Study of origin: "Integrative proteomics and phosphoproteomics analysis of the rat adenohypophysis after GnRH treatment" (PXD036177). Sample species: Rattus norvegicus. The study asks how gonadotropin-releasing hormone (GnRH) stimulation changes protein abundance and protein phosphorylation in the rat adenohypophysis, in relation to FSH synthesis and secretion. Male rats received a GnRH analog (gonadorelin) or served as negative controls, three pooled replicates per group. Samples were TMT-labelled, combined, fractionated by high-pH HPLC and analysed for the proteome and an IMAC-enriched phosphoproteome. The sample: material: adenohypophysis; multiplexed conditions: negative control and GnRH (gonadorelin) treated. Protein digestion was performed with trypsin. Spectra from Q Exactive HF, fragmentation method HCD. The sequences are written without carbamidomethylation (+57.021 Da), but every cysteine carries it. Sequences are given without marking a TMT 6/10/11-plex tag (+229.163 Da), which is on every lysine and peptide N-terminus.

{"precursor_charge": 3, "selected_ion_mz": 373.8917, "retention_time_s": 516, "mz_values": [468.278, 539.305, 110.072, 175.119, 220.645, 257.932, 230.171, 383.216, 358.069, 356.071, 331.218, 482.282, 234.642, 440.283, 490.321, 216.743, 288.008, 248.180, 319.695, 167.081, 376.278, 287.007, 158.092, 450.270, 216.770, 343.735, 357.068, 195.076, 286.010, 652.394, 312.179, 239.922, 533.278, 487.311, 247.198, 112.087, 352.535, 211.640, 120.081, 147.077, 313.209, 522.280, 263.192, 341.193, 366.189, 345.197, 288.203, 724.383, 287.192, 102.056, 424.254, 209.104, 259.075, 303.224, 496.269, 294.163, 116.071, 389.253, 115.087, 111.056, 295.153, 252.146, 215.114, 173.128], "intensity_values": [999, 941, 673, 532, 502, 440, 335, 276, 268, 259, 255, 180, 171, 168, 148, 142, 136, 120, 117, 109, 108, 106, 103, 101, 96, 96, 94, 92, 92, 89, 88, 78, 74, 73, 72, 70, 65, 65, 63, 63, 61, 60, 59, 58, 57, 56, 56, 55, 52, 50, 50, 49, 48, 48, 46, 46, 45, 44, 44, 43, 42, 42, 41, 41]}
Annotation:
imm(H)	110.072
imm(R-NH3)	112.087
y1-NH3	158.092
y1	175.119
int AH	209.104
tag ion	230.171
b2 2+	234.642
y2-NH3	295.153
a1	303.224
y2	312.179
b4 2+	319.695
b1	331.218
y3-NH3	366.189
y3	383.216
a2	440.283
b2-H2O	450.270
b2	468.278
y4	482.282
y5-NH3	522.280
y5	539.305
y6	652.394
Hits:
1. THIGVAHR	secure
PTMs: only the fixed ones; Theoretical neutral mass: 1118.6512 Da; Mass error: +1.9 ppm; Explained intensity: 55%; Backbone bonds with an ion: 7 of 7; Organism: Rattus norvegicus